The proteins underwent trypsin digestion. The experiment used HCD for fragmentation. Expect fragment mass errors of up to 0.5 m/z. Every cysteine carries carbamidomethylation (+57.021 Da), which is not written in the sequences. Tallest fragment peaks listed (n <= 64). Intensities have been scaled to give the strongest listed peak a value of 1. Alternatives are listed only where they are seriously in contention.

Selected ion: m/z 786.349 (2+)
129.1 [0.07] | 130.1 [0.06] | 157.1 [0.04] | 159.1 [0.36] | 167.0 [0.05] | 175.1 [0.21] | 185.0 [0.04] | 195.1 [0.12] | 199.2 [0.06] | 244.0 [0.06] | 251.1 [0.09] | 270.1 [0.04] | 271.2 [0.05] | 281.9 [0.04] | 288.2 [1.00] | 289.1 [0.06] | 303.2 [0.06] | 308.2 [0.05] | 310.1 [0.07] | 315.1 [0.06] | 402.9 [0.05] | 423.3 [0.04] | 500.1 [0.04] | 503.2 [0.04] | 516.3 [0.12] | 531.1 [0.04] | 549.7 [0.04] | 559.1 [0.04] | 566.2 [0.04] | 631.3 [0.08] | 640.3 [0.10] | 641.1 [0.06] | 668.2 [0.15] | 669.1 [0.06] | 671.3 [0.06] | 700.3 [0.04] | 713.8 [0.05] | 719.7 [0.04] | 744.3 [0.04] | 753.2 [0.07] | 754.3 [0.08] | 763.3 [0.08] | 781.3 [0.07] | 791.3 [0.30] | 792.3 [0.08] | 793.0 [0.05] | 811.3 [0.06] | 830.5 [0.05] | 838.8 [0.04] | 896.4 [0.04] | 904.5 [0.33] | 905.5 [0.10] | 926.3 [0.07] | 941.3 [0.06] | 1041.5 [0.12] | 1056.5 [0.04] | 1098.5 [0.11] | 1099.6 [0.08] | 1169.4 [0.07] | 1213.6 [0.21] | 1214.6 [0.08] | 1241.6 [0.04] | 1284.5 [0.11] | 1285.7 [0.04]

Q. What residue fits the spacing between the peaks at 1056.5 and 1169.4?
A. The observed gap, 112.9, agrees with the residue mass of leucine or isoleucine (L/I), 113.1.

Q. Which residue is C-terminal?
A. Residue: arginine (R).

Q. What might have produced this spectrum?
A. DGWDGHLCDLDIR
Confidence in the match: 99%

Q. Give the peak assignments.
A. y1-H2O at 157.1 | imm(W) at 159.1 | y1 at 175.1 | y2-H2O at 270.1 | y2-NH3 at 271.2 | y2 at 288.2 | a5 at 503.2 | y4 at 516.3 | b5 at 531.1 | y5 at 631.3 | a6 at 640.3 | b6 at 668.2 | b6 M+1 at 669.1 | y11^2 at 700.3 | b7-H2O at 763.3 | b7 at 781.3 | y6 at 791.3 | y6 M+1 at 792.3 | y7 at 904.5 | y7 M+1 at 905.5 | b8 at 941.3 | y8 at 1041.5 | b9 at 1056.5 | y9 at 1098.5 | y9 M+1 at 1099.6 | b10 at 1169.4 | y10 at 1213.6 | y10 M+1 at 1214.6 | b11 at 1284.5